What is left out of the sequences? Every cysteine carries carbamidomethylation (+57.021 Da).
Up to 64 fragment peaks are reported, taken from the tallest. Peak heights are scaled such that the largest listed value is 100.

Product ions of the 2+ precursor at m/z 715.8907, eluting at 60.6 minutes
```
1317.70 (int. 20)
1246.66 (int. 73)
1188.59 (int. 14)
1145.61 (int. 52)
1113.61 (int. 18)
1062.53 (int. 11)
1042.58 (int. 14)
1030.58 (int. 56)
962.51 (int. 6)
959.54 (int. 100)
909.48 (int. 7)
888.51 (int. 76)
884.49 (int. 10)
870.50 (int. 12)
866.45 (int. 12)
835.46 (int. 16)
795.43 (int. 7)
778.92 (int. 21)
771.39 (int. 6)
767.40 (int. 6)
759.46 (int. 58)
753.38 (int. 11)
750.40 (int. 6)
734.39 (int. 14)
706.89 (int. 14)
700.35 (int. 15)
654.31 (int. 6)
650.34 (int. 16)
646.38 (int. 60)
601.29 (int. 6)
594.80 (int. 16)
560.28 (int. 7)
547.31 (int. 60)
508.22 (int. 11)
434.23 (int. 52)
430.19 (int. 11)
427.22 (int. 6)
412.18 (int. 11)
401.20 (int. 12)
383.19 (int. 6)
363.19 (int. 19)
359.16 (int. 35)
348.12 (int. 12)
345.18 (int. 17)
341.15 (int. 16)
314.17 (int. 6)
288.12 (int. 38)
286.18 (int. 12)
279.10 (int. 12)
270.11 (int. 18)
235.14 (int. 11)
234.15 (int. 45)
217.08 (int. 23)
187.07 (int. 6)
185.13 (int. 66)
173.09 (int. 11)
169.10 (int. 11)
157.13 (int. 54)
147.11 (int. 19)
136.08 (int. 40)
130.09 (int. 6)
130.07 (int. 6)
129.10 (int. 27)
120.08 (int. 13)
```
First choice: IATDAAELVLAESK, almost certain, 99%
Theoretical neutral mass: 1429.7664 Da
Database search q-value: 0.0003
Measured neutral mass: 1429.767 Da
Residues whose order the peaks leave open: none
Ion assignments: 129.10 -> y1-18 | 130.09 -> y1-17 | 147.11 -> y1 | 157.13 -> a2 | 173.09 -> int(AT) | 185.13 -> b2 | 187.07 -> int(DA) | 217.08 -> int(TD) | 234.15 -> y2 | 270.11 -> int(ATD-18) | 286.18 -> b3 | 288.12 -> int(ATD) | 314.17 -> int(AEL) | 345.18 -> y3-18 | 359.16 -> int(ATDA) | 363.19 -> y3 | 383.19 -> b4-18 | 401.20 -> b4 | 434.23 -> y4 | 547.31 -> y5 | 646.38 -> y6 | 650.34 -> y13-18^2 | 654.31 -> b7-18 | 706.89 -> precursor-18^2 | 759.46 -> y7 | 767.40 -> b8-18 | 870.50 -> y8-18 | 888.51 -> y8 | 959.54 -> y9 | 1030.58 -> y10 | 1145.61 -> y11 | 1246.66 -> y12 | 1317.70 -> y13

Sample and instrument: The digest was prepared with trypsin. Acquisition: HCD on Q Exactive.